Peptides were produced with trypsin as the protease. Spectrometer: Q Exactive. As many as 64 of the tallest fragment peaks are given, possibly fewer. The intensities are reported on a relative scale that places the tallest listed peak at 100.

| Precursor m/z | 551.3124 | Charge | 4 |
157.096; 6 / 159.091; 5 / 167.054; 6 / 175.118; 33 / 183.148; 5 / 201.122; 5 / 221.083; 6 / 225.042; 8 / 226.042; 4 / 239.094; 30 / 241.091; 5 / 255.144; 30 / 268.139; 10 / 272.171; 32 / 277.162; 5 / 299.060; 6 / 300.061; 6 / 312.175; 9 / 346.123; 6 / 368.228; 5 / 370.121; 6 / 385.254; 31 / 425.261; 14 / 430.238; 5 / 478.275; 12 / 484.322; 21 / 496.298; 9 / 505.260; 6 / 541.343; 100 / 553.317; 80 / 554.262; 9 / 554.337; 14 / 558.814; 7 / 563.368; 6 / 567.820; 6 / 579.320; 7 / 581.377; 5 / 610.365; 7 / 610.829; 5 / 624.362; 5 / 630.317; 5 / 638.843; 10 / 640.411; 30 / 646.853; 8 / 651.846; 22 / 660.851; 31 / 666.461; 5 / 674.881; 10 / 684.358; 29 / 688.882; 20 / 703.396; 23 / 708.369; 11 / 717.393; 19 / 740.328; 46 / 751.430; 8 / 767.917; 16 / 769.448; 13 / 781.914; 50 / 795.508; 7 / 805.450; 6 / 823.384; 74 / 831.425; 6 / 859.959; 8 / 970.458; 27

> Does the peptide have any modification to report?
No, none to report.

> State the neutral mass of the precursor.
First m/z − 1.00728, then × 4: 2201.220 Da.

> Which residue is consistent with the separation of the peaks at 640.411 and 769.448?
A residue mass of 129.043, that of glutamate (E), matches the observed gap of 129.037.

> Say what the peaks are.
- y1+, 175.118
- y2+, 272.171
- y3+, 385.254
- y4+, 484.322
- y5+, 541.343
- y6+, 640.411
- y7+, 769.448
- b6+, 554.262
- b8+, 740.328
- b10++, 505.260
- b13++, 660.851
- b14++, 717.393
- b15++, 781.914
- b17++, 859.959
- y2-NH3+, 255.144
- y3-NH3+, 368.228
- b13-H2O++, 651.846
- int VG, 157.096

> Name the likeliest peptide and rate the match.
{"ADGRGPADIRPITIEVGVLPR": "almost certain"}

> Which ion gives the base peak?
It is y5+ at m/z 541.343: the last 5 residues (GVLPR), charge 1+.

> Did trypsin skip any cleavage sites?
1 skipped, after R4.

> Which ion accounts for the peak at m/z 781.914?
The ion observed at m/z 781.914 is b15++. It represents the first 15 residues (ADGRGPADIRPITIE), charge 2+.